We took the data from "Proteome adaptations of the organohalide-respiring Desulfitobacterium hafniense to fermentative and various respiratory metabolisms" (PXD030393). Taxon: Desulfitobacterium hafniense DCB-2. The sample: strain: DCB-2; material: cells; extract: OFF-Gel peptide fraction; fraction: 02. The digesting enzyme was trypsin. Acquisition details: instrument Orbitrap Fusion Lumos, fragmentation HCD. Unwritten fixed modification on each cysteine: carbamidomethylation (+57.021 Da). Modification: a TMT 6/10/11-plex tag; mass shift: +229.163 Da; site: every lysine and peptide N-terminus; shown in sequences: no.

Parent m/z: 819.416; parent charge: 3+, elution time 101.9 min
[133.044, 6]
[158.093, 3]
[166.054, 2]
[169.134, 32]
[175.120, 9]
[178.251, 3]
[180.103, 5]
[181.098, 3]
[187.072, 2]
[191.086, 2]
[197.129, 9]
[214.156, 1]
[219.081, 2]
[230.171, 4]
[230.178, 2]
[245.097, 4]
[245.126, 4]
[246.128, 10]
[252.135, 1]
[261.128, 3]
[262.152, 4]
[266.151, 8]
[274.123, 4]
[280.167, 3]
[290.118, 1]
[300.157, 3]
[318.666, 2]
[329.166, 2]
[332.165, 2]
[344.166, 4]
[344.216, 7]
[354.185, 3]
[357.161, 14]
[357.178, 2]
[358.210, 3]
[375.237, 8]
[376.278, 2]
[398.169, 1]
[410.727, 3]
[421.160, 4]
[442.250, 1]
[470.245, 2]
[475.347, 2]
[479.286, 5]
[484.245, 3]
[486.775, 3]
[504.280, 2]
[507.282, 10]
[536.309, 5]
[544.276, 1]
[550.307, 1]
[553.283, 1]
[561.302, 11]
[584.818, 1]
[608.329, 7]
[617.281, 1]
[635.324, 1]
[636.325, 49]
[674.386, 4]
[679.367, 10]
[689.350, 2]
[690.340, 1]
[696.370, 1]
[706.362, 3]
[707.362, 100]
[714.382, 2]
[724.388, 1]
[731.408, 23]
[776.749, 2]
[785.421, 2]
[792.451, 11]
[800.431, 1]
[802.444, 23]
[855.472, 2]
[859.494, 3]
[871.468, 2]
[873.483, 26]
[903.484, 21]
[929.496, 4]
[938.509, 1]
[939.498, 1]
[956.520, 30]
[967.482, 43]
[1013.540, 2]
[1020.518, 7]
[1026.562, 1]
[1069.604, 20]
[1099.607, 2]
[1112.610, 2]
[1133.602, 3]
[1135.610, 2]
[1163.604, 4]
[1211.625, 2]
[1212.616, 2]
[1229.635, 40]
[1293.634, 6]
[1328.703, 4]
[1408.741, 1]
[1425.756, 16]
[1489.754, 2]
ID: NYEAIM(+15.99)PVCIM(+15.99)AAGLGELSR - firm, 99%
Modifications: oxidation on M6 and oxidation on M11 | Chemical formula: C102[13C]4H175N26[15N]O33S3 | Observed mass: 2455.226 Da | Residues whose order the peaks leave open: I5-M6, P7-V8
Peaks accounted for:
y1 +R 175.120
y2 +S 262.152
y3 +L 375.237
y4 +E 504.280
y5 +G 561.302
y6 +L 674.386
y7 +G 731.408
y8 +A 802.444
y9 +A 873.483
y10 +M(+15.99) 1020.518
y11 +I 1133.602
y12 +C 1293.634
y14 +PV 1489.754
b1 +N 344.216
b2 +Y 507.282
b3 +E 636.325
b4 +A 707.362
b6 +IM(+15.99) 967.482
b8 +PV 1163.604
y1-NH3 158.093
y2-NH3 245.126
y3-NH3 358.210
y5-NH3 544.276
y7-NH3 714.382
y8-NH3 785.421
y9-H2O 855.472
y10-CH4SO 956.520
y11-CH4SO 1069.604
y12-CH4SO 1229.635
y13-CH4SO 1328.703
y14-CH4SO 1425.756
b4-H2O 689.350
b6-CH4SO 903.484
b8-CH4SO 1099.607
a2 479.286
a3 608.329
a4 679.367
a8 1135.610
internal-PV-CO 169.134
internal-GE 187.072
internal-M(+15.99)A-CO 191.086
internal-PV 197.129
internal-M(+15.99)A 219.081
internal-M(+15.99)P 245.097
internal-CI-CO 246.128
internal-IM(+15.99) 261.128
internal-CI 274.123
internal-M(+15.99)AA 290.118
internal-LGE 300.157
internal-AIM(+15.99) 332.165
internal-M(+15.99)PV 344.166
internal-PVC 357.161
internal-GLGE 357.178
internal-CIM(+15.99) 421.160
internal-PVCI 470.245
internal-PVCIM(+15.99) 617.281
imm(C(cam)) 133.044
whole tag 230.171